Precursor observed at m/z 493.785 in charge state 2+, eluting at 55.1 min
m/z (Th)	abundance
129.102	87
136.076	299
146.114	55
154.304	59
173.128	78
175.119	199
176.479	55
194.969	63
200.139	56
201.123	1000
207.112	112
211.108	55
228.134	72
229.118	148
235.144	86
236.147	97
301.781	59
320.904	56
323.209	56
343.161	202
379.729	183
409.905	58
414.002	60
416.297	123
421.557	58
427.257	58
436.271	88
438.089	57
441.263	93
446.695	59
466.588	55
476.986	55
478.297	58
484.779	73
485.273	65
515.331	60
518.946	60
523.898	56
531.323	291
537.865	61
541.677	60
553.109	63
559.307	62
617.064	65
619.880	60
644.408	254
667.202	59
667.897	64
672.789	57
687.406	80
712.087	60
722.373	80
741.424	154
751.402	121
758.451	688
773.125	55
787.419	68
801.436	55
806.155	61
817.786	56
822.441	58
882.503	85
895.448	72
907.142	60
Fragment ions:
y1 +R	175.119
y3 +IK	416.297
y4 +D	531.323
y5 +L	644.408
y6 +N	758.451
y6²⁺	379.729
y7²⁺ +I	436.271
b2 +DI	229.118
b3 +N	343.161
y6-NH3	741.424
b2-H2O	211.108
a2	201.123
prec-H2O²⁺	484.779
prec-NH3²⁺	485.273
int IN-CO	200.139
int IN	228.134
Candidates, best first:
#1 DINLDIKR	high, 99%
Modifications: none | Intensity explained: 52% | Organism: Chlamydomonas reinhardtii | Precursor neutral mass: 985.555 Da

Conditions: Sampled organism(s): Chlamydomonas reinhardtii. Sample details: material: soluble secretome of mating gametes; extract: SDS-PAGE gel slice, tryptic digest. Protease used: trypsin. MS instrument: Orbitrap Fusion.